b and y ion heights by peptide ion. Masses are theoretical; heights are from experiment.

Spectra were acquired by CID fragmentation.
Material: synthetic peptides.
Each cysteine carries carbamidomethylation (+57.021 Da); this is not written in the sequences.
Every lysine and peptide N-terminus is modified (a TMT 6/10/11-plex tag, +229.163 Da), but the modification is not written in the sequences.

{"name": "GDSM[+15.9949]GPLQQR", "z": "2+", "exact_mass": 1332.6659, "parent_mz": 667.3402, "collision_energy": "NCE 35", "ms2": [[287.1917,6,"b1"],[303.1775,4,"y2"],[402.2186,100,"b2"],[423.2185,1,"y7++"],[431.2361,3,"y3"],[489.2506,10,"b3"],[544.3202,3,"y4"],[641.3729,10,"y5"],[693.3075,11,"b5"],[698.3944,17,"y6"],[790.3603,1,"b6"],[845.4298,4,"y7"],[903.4443,16,"b7"],[932.4619,71,"y8"],[1031.5029,13,"b8"],[1047.4888,3,"y9"],[1159.5615,10,"b9"]]}

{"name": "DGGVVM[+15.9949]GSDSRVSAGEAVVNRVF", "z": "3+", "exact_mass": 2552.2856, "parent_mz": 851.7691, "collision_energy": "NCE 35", "ms2": [[345.1971,4,"b1"],[558.3085,4,"b4"],[657.3769,9,"b5"],[745.9073,78,"y14++"],[746.8668,100,"b13++"],[804.4727,13,"y7"],[875.4476,9,"y17++"],[990.5367,4,"y9"],[1063.4928,26,"b9"],[1105.0552,4,"y22++"],[1148.6058,4,"y11"]]}

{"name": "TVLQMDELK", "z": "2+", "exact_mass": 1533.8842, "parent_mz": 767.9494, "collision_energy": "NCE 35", "ms2": [[331.2179,22,"b1"],[376.2757,29,"y1"],[430.2863,36,"b2"],[489.3598,34,"y2"],[543.3704,35,"b3"],[618.4024,91,"y3"],[671.4290,42,"b4"],[733.4293,30,"y4"],[802.4694,18,"b5"],[864.4698,42,"y5"],[917.4964,100,"b6"],[992.5284,34,"y6"],[1046.5389,38,"b7"],[1105.6124,53,"y7"],[1159.6230,26,"b8"],[1204.6809,27,"y8"]]}

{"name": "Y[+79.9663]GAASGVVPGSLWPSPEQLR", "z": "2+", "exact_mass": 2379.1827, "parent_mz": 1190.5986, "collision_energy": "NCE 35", "ms2": [[416.2616,4,"y3"],[473.1999,8,"b1"],[530.2213,3,"b2"],[545.3042,3,"y4"],[601.2584,3,"b3"],[635.3329,1,"y11++"],[642.3569,6,"y5"],[672.2955,6,"b4"],[729.3890,3,"y6"],[733.3936,4,"y13++"],[759.3276,2,"b5"],[782.9277,2,"y14++"],[811.4385,1,"y15++"],[816.3491,7,"b6"],[826.4418,47,"y7"],[854.9545,2,"y16++"],[890.4730,3,"y17++"],[915.4175,30,"b7"],[925.9916,1,"y18++"],[954.5023,1,"y19++"],[1012.5211,21,"y8"],[1014.4859,94,"b8"],[1111.5387,8,"b9"],[1125.6051,10,"y9"],[1168.5601,14,"b10"],[1212.6372,6,"y10"],[1269.6586,3,"y11"],[1366.7114,100,"y12"],[1368.6761,7,"b12"],[1465.7798,18,"y13"],[1554.7555,16,"b13"],[1564.8481,4,"y14"],[1621.8696,5,"y15"],[1708.9017,5,"y16"],[1738.8403,2,"b15"],[1779.9388,2,"y17"],[1907.9974,3,"y19"],[1964.9357,2,"b17"]]}

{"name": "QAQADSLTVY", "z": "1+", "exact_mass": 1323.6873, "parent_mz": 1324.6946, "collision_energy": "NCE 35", "ms2": [[429.2659,9,"b2"],[557.3245,23,"b3"],[628.3616,17,"b4"],[743.3885,100,"b5"],[830.4205,37,"b6"],[943.5046,49,"b7"],[1044.5522,43,"b8"],[1143.6207,40,"b9"]]}

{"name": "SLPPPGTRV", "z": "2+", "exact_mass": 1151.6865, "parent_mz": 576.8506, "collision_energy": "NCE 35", "ms2": [[317.2022,13,"b1"],[430.2863,29,"b2"],[518.3110,12,"b8++"],[527.3391,100,"b3"],[529.3093,2,"y5"],[624.3918,4,"b4"],[626.3621,4,"y6"],[723.4148,49,"y7"],[778.4661,2,"b6"],[836.4988,7,"y8"],[879.5137,2,"b7"]]}

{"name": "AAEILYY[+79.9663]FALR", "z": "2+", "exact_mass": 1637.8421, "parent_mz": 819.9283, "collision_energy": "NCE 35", "ms2": [[288.2030,9,"y2"],[301.2073,29,"b1"],[359.2401,8,"y3"],[372.2444,31,"b2"],[501.2870,100,"b3"],[506.3085,14,"y4"],[513.2465,2,"y7++"],[569.7885,2,"y8++"],[614.3711,71,"b4"],[634.3098,3,"y9++"],[669.8283,4,"y10++"],[727.4551,81,"b5"],[749.3382,35,"y5"],[890.5185,42,"b6"],[912.4016,62,"y6"],[1025.4856,90,"y7"],[1133.5481,34,"b7"],[1138.5697,62,"y8"],[1267.6123,20,"y9"],[1280.6166,18,"b8"],[1338.6494,34,"y10"],[1351.6537,38,"b9"],[1464.7378,39,"b10"]]}

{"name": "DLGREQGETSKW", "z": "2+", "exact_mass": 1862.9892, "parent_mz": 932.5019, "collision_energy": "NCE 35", "ms2": [[345.1971,3,"b1"],[562.3550,2,"y2"],[649.3871,3,"y3"],[671.4038,1,"b4"],[703.8649,2,"y10++"],[750.4348,6,"y4"],[760.4069,100,"y11++"],[800.4464,3,"b5"],[830.4570,10,"b11++"],[879.4774,1,"y5"],[1064.5574,2,"y7"],[1114.5690,4,"b8"],[1193.6000,3,"y8"],[1519.8066,3,"y11"]]}

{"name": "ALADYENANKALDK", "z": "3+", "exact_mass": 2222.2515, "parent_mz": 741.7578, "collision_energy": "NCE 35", "ms2": [[301.2073,6,"b1"],[376.2757,45,"y1"],[414.2914,9,"b2"],[485.3285,6,"b3"],[491.3027,6,"y2"],[516.8445,6,"y5++"],[573.8660,10,"y6++"],[600.3555,46,"b4"],[604.3867,8,"y3"],[609.3845,8,"y7++"],[666.4060,23,"y8++"],[675.4238,14,"y4"],[730.9273,6,"y9++"],[763.4188,4,"b5"],[774.9247,22,"b10++"],[810.4433,17,"b11++"],[812.4590,80,"y10++"],[866.9854,14,"b12++"],[869.9724,11,"y11++"],[892.4614,11,"b6"],[905.4910,12,"y12++"],[924.4988,100,"b13++"],[962.0330,21,"y13++"],[1006.5043,5,"b7"],[1032.6818,12,"y5"],[1077.5414,3,"b8"],[1146.7247,2,"y6"],[1191.5844,2,"b9"]]}